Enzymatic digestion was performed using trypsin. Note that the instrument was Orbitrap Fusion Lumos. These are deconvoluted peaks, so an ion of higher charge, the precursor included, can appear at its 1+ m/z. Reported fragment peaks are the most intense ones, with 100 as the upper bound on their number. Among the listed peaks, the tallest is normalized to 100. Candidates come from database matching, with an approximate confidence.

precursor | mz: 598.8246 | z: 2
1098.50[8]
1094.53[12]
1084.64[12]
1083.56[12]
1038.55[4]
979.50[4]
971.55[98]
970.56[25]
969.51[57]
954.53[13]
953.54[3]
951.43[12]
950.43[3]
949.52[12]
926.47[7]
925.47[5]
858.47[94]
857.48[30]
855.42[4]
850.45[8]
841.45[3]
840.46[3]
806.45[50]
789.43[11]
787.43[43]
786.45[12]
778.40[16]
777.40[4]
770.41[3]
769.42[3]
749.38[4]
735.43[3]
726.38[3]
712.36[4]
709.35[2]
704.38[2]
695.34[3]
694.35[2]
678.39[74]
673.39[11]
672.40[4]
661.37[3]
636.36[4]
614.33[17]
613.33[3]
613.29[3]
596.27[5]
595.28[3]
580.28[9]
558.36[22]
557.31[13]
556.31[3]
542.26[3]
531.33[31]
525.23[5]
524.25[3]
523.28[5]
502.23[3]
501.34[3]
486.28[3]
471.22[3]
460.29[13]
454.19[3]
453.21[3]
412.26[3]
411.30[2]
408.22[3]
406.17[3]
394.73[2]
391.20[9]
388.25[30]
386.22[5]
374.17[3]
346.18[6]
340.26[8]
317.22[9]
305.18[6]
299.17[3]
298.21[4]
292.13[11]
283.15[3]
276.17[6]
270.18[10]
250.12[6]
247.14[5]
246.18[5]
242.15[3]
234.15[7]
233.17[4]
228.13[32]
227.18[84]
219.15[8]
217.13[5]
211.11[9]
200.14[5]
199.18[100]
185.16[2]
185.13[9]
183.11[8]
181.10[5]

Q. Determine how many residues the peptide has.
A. Residue count: 10.

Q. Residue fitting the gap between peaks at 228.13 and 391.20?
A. The gap comes to 163.07. The residue that fits is tyrosine (Y), residue mass 163.06.

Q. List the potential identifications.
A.
#1 LNYQFAAITR	0.99

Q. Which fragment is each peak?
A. 678.39 y(6)+, 969.51 y(8)+, 806.45 y(7)+, 228.13 b(2)+, 531.33 y(5)+, 460.29 y(4)+, 1083.56 y(9)+, 789.43 y(7)-NH3+, 211.11 b(2)-NH3+, 391.20 b(3)+, 276.17 y(2)+, 200.14 a(2)+, 406.17 NYQ internal, 502.23 b(4)-NH3+, 374.17 b(3)-NH3+, 661.37 y(6)-NH3+, 394.73 y(7)-H2O++